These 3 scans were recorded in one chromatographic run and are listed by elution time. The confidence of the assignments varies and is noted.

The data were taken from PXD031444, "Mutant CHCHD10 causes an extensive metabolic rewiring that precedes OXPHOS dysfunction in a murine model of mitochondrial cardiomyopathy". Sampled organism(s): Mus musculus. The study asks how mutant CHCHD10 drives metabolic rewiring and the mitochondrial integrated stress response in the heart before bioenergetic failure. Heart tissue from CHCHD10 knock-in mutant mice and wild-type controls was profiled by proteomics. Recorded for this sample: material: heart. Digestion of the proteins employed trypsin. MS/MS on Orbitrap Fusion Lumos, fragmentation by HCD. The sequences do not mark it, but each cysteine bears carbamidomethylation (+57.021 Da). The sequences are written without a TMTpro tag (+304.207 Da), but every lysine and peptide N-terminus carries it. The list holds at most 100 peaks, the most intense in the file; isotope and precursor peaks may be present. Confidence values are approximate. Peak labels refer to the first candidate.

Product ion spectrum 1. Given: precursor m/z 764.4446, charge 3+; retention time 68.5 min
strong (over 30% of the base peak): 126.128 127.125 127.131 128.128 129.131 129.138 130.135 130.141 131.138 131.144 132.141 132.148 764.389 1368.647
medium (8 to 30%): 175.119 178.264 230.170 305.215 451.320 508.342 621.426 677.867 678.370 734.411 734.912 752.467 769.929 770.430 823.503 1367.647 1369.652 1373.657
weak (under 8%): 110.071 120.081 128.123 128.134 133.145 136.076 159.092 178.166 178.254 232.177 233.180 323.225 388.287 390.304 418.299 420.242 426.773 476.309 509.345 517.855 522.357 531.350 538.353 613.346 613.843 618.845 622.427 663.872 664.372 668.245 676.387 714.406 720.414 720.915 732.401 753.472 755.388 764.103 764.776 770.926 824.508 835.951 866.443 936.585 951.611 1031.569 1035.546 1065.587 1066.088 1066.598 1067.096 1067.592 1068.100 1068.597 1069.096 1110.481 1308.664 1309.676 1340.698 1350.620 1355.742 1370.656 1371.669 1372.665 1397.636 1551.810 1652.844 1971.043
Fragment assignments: 126.13 [tag reporter] | 127.13 [tag reporter] | 127.13 [tag reporter] | 128.12 [tag reporter] | 128.13 [tag reporter] | 128.13 [tag reporter] | 129.13 [tag reporter] | 129.14 [tag reporter] | 130.14 [tag reporter] | 130.14 [tag reporter] | 131.14 [tag reporter] | 131.14 [tag reporter] | 132.14 [tag reporter] | 132.15 [tag reporter] | 133.15 [tag reporter] | 305.22 [cleaved tag] | 420.24 [b1] | 426.77 [b2^2] | 451.32 [y1] | 476.31 [b3^2] | 508.34 [y2] | 509.35 [y2 isotope] | 613.35 [b5^2] | 613.84 [b5^2 isotope] | 621.43 [y3] | 622.43 [y3 isotope] | 677.87 [b6^2] | 678.37 [b6^2 isotope] | 734.41 [b7^2] | 734.91 [b7^2 isotope] | 752.47 [y4] | 753.47 [y4 isotope] | 764.10 [prec^3] | 769.93 [b8^2] | 770.43 [b8^2 isotope] | 770.93 [b8^2 2nd isotope] | 823.50 [y5] | 824.51 [y5 isotope] | 936.59 [y6] | 951.61 [b3]
Plausible peptides:
1) DKVCNELAMLGK with an M+1 precursor - 99%

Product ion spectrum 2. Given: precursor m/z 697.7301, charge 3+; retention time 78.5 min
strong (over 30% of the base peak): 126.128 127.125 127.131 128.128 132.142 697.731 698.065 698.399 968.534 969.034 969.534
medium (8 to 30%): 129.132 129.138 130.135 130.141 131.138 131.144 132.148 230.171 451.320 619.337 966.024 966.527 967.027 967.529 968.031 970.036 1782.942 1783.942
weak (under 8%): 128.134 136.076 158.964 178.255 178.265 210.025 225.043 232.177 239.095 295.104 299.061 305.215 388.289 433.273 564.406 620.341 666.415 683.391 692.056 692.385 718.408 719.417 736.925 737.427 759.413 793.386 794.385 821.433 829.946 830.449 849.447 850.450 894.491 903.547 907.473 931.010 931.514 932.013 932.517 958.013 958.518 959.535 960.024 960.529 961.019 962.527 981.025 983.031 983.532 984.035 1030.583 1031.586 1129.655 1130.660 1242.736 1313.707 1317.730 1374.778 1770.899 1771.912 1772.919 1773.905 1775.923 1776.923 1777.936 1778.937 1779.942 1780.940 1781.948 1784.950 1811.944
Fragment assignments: no ion series assigned
Plausible peptides: no reliable match

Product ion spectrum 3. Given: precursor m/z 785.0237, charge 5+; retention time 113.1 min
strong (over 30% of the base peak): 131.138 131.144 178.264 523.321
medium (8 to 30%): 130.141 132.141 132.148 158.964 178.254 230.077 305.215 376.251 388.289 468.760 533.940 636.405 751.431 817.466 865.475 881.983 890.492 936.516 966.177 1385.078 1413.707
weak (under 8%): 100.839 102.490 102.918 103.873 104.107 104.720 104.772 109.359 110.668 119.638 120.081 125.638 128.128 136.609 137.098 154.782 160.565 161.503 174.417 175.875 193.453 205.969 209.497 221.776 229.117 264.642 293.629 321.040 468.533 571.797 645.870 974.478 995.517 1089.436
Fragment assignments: 120.08 [imm(F)] | 128.13 [tag reporter] | 130.14 [tag reporter] | 131.14 [tag reporter] | 131.14 [tag reporter] | 132.14 [tag reporter] | 132.15 [tag reporter] | 305.22 [cleaved tag] | 376.25 [b1] | 523.32 [b2] | 636.41 [b3] | 751.43 [b4] | 817.47 [y11^2] | 865.48 [b5] | 881.98 [y12^2] | 890.49 [y17^3] | 936.52 [b6] | 974.48 [y8] | 995.52 [y20^3]
Plausible peptides:
1) AFLDNAAEDLEKTMENLKQGQFTHTR with an M+1 precursor - 90%